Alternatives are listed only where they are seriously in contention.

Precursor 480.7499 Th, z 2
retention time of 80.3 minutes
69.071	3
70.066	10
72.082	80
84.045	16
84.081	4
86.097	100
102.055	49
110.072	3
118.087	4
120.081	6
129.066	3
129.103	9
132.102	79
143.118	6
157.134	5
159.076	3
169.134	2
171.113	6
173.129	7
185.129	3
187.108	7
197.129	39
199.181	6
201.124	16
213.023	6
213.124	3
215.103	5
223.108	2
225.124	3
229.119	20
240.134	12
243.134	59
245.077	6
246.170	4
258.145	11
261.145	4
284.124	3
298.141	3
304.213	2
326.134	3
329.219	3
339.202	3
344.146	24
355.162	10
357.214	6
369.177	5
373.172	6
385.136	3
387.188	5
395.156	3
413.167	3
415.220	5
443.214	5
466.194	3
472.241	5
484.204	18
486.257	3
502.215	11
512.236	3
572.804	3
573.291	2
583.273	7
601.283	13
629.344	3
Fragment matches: none made
First choice: unknown
Observed mass: 959.485 Da

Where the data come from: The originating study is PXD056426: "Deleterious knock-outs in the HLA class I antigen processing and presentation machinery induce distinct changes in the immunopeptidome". The sample was sourced from Homo sapiens. The sample: strain: HAP1; material: cultured cells; extract: HLA class I immunopeptides (W6/32 immunoprecipitation). Digestion protocol: none (no protease). Spectra from Q Exactive HF, fragmentation method HCD.